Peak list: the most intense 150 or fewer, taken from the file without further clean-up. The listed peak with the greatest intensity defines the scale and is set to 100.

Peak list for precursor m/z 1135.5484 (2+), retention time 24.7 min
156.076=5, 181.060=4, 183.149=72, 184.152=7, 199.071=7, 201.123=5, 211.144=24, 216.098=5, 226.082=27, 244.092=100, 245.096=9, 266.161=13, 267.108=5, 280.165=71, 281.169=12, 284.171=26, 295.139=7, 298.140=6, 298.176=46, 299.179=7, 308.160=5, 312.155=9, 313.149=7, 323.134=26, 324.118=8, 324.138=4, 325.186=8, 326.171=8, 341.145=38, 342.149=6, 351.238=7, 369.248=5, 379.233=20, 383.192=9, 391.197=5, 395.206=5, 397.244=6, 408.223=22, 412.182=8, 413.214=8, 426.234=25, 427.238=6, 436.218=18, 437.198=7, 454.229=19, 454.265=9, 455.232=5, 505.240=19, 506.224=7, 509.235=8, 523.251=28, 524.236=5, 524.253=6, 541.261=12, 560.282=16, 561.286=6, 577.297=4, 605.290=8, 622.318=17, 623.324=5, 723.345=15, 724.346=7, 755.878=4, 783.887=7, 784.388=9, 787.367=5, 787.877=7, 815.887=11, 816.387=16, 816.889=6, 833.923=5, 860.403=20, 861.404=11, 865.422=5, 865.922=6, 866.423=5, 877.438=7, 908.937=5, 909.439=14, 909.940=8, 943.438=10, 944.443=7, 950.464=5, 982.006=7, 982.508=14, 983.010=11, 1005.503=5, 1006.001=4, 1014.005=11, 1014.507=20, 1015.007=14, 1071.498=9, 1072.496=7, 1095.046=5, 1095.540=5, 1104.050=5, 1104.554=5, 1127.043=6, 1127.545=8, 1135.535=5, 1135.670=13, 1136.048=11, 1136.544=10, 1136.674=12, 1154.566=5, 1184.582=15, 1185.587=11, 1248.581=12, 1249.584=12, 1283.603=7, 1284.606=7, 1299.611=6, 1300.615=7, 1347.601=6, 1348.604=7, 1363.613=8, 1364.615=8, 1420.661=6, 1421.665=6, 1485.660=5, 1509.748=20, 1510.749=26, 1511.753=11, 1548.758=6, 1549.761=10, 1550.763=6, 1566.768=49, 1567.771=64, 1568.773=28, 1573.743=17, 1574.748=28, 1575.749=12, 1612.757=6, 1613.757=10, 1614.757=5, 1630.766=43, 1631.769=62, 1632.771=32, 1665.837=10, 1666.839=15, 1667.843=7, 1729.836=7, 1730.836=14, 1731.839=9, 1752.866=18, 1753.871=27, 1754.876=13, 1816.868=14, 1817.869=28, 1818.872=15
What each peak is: y2 at 284.17 | y3 at 413.21 | y4 at 560.28 | y5 at 723.35 | y6 at 860.40 | y9 at 1248.58 | y10 at 1363.61 | y12 at 1573.74 | y13 at 1630.77 | y13²⁺ at 815.89 | y14 at 1729.84 | y14²⁺ at 865.42 | y15 at 1816.87 | y15²⁺ at 908.94 | y17²⁺ at 1014.01 | b2 at 244.09 | b3 at 341.15 | b4 at 454.23 | b5 at 541.26 | y2-H2O at 266.16 | y3-H2O at 395.21 | y7-CH4SO at 943.44 | y8-CH4SO at 1071.50 | y9-CH4SO at 1184.58 | y10-CH4SO at 1299.61 | y12-CH4SO at 1509.75 | y13-CH4SO at 1566.77 | y13-H2O at 1612.76 | y13-CH4SO²⁺ at 783.89 | y14-CH4SO at 1665.84 | y15-CH4SO at 1752.87 | y17-CH4SO²⁺ at 982.01 | b2-H2O at 226.08 | b3-H2O at 323.13 | b3-NH3 at 324.12 | b4-H2O at 436.22 | b4-NH3 at 437.20 | b5-H2O at 523.25 | b5-NH3 at 524.24 | b6-H2O at 622.32 | a2 at 216.10 | a3 at 313.15 | a4 at 426.23 | precursor-NH3²⁺ at 1127.04 | internal PIS-H2O at 280.17 | internal PIS at 298.18 | internal NPI at 325.19 | internal PLD at 326.17 | internal GPLD at 383.19 | internal PISV at 397.24 | internal PISVG at 454.27 | b2+i at 245.10 | internal PIS-H2O+i at 281.17 | internal PIS+i at 299.18 | b3-H2O+i at 324.14 | b3+i at 342.15 | a4+i at 427.24 | b4+i at 455.23 | b5-H2O+i at 524.25 | y4+i at 561.29 | b6-H2O+i at 623.32 | y5+i at 724.35 | y13-CH4SO²⁺+i at 784.39 | y13²⁺+i at 816.39 | y13²⁺+2i at 816.89 | y6+i at 861.40 | y14²⁺+i at 865.92 | y14²⁺+2i at 866.42 | y7-CH4SO+i at 944.44 | y17-CH4SO²⁺+i at 982.51 | y17-CH4SO²⁺+2i at 983.01 | y17²⁺+i at 1014.51 | y17²⁺+2i at 1015.01 | y8-CH4SO+i at 1072.50 | precursor-NH3²⁺+i at 1127.55 | y9-CH4SO+i at 1185.59 | y9+i at 1249.58 | y10-CH4SO+i at 1300.62 | y10+i at 1364.62 | y12-CH4SO+i at 1510.75 | y12-CH4SO+2i at 1511.75 | y13-CH4SO+i at 1567.77 | y13-CH4SO+2i at 1568.77 | y12+i at 1574.75 | y12+2i at 1575.75 | y13-H2O+i at 1613.76 | y13-H2O+2i at 1614.76 | y13+i at 1631.77 | y13+2i at 1632.77 | y14-CH4SO+i at 1666.84 | y14-CH4SO+2i at 1667.84 | y14+i at 1730.84 | y14+2i at 1731.84 | y15-CH4SO+i at 1753.87 | y15-CH4SO+2i at 1754.88 | y15+i at 1817.87 | y15+2i at 1818.87
Match: ENPISVGPLDLQM[Oxidation]HYFEHK - high, 99%
Chemical formula: C102H152N26O31S; Cleavages seen: 13 of 18; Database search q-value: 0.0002; Source protein: Pyruvate flavodoxin/ferredoxin oxidoreductase domain protein (Cthe_2392, A3DI15); Location: 204-222; Observed mass: 2269.082 Da; Order not fixed by the main ion series: E1-N2, P8-L9, L11-M13, H18-K19

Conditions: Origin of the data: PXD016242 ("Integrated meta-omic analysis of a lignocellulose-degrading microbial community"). Experimental condition: organism: SEM1b microbial consortium (Ruminiclostridium thermocellum, Coprothermobacter proteolyticus, Methanothermobacter thermautotrophicus and others); material: cells from culture; medium: spruce cellulose medium; time: 18 h. The protease here was trypsin. Peptides were fragmented with HCD and the spectra were recorded on Q Exactive.